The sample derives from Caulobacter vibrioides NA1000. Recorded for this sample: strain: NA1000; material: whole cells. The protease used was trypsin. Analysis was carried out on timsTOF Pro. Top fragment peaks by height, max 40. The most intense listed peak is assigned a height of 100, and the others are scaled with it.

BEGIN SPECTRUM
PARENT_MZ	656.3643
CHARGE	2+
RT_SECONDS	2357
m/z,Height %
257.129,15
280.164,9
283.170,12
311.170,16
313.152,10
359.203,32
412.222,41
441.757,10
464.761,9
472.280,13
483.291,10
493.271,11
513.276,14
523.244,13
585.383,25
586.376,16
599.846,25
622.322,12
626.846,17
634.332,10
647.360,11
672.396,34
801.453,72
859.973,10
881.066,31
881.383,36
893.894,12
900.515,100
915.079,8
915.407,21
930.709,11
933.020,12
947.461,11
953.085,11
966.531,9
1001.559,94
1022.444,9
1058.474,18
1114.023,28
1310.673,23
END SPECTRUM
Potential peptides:
- GGPVTVESLLSPR (prob. 0.99)
Intensity explained: 53% | Bond coverage: 7 of 12 | Protein match: TVP38/TMEM64 family membrane protein (CCNA_00563, A0A0H3C414) | Residues: 200-212 | Species: Caulobacter vibrioides
What each peak is:
ion	m/z
b4	311.170
y3	359.203
b5	412.222
y8-H2O²⁺	441.757
y4	472.280
b6-H2O	493.271
y5	585.383
b7-H2O	622.322
precursor-H2O²⁺	647.360
y6	672.396
y7	801.453
y8	900.515
y9	1001.559